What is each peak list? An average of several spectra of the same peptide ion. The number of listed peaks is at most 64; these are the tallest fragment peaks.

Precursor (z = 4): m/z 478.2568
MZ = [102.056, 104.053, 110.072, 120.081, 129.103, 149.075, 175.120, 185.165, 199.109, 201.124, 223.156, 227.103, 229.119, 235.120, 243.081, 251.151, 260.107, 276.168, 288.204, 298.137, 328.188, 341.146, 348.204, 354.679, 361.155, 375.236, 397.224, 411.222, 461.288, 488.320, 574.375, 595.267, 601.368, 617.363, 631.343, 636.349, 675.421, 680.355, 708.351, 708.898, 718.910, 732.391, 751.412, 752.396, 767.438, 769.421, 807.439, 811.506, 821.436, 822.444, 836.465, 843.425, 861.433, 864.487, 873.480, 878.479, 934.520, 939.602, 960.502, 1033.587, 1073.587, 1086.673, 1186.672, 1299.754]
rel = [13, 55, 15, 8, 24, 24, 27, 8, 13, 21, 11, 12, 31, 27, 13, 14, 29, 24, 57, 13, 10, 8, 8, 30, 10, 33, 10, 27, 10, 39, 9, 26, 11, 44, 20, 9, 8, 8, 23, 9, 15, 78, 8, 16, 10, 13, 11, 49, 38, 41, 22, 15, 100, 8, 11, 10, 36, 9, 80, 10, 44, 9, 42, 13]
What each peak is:
- 102.056: imm(E)
- 104.053: imm(M)
- 110.072: imm(H)
- 175.120: y1
- 199.109: internal TP
- 201.124: internal VT
- 229.119: internal VE
- 243.081: b2-17
- 260.107: b2
- 276.168: y2
- 361.155: b3
- 375.236: y3
- 488.320: y4
- 617.363: y5
- 732.391: y6
- 843.425: y7-18
- 861.433: y7
- 960.502: y8
- 1073.587: y9
- 1186.672: y10
- 1299.754: y11
Assignment: MQTPH(+15.99)ILIVEDELVTR 0.50; alternatively M(+15.99)QTPHILIVEDELVTR 0.40; alternatively MQTP(+15.99)HILIVEDELVTR 0.10
Organism: Escherichia coli

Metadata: Source species: Escherichia coli. The method of fragmentation was HCD.